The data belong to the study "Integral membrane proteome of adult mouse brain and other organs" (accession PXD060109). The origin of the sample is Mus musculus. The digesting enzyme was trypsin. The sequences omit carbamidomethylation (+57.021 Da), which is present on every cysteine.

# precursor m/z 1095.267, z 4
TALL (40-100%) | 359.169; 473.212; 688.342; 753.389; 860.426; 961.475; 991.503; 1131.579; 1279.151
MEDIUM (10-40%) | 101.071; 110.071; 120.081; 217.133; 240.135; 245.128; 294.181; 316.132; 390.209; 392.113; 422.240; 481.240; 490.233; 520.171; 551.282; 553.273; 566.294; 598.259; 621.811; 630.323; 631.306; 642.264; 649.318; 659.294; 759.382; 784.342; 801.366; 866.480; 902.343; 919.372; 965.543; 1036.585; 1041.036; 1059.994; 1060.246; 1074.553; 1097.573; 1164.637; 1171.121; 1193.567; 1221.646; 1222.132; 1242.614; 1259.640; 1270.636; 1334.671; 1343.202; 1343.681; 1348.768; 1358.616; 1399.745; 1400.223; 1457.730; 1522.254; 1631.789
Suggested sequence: AAPFNNWMEGAM(ox)EDLQDTFIVHTIEEIQGLTTAHEQFK
Probability correct: 60%
Lower-ranked matches: AAPFNNWM(ox)EGAMEDLQDTFIVHTIEEIQGLTTAHEQFK (prob. 40%)
Too few site-determining ions to place the modification firmly.
Precursor neutral mass: 4377.039 Da
Matched peaks (first sequence):
ion	m/z
immonium Q	101.071
immonium H	110.071
immonium F	120.081
int. PF-CO	217.133
b3	240.135
int. PF	245.128
y2	294.181
int. PFN	359.169
int. M(ox)ED	392.113
y3	422.240
int. PFNN	473.212
y8^2	481.240
y4	551.282
y10^2	566.294
b6-NH3	598.259
y11-NH3^2	621.811
y11^2	630.323
int. PFNNW	659.294
y5	688.342
y6	759.382
b7-NH3	784.342
b7	801.366
y7	860.426
y8	961.475
y17^2	991.503
y18^2	1041.036
y9	1074.553
y19^2	1097.573
y10	1131.579
y20^2	1171.121
y21^2	1221.646
y11-NH3	1242.614
y11	1259.640
y22-NH3^2	1270.636
y22^2	1279.151
y23-NH3^2	1334.671